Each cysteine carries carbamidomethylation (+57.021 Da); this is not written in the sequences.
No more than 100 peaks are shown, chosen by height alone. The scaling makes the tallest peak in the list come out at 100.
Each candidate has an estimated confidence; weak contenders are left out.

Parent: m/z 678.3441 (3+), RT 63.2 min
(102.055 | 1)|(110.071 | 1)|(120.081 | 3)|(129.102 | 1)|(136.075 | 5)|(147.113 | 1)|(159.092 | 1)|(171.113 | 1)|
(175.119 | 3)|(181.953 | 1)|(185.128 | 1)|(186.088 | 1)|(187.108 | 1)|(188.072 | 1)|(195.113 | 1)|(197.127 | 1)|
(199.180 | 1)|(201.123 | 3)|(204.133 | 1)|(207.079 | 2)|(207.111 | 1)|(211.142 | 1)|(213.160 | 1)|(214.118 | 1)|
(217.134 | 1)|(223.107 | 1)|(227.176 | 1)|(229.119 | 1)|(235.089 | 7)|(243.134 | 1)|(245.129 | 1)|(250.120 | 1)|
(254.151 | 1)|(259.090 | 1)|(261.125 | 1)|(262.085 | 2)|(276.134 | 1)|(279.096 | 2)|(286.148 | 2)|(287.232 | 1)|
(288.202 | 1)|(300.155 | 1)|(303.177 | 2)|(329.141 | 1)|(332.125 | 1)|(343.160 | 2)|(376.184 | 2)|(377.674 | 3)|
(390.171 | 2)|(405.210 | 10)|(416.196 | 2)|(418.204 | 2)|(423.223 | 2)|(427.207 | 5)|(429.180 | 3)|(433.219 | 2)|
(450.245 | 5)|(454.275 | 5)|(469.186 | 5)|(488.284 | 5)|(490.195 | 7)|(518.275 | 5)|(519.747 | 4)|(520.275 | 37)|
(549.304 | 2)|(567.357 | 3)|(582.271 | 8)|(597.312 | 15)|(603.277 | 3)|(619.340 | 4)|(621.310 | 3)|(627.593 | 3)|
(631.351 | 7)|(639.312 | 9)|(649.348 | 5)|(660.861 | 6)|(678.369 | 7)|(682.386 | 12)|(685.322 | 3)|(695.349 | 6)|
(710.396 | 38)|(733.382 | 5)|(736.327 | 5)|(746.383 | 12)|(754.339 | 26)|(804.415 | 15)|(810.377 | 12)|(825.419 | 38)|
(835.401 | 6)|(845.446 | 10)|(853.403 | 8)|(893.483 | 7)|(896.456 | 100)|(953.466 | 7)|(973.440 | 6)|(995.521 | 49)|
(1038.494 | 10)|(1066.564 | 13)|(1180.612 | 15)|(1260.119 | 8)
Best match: M(ox)SPPPLDVNAVADLFFQR, probability 99%
Precursor error: +0.8 ppm
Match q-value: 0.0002
Measured neutral mass: 2032.010 Da
Fragment matches:
175.119 y(1)
303.177 y(2)
450.245 y(3)
597.312 y(4)
710.396 y(5)
825.419 y(6)
896.456 y(7)
995.521 y(8)
1066.564 y(9)
1180.612 y(10)
332.125 b(3)
429.180 b(4)
639.312 b(6)
754.339 b(7)
853.403 b(8)
1038.494 b(10)
286.148 y(2)-17
433.219 y(3)-17
621.310 b(6)-18
736.327 b(7)-18
835.401 b(8)-18
207.079 a(2)
171.113 internal-AV
186.088 internal-NA
195.113 internal-PP
201.123 internal-LD-28
211.142 internal-PL
214.118 internal-VN
229.119 internal-LD
276.134 internal-FQ
300.155 internal-ADL
329.141 internal-DVN
376.184 internal-DLF
423.223 internal-PPLD
520.275 internal-PPPLD
619.340 internal-PPPLDV
120.081 F immonium

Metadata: The sample under study is from Polytomella sp. SAG 198.80. Conditions of this sample: strain: SAG 198.80; material: cells; medium: HAP medium with acetate (1 gC/L); time: exponential growth phase. The digesting enzyme was trypsin. Instrument used: Q Exactive HF.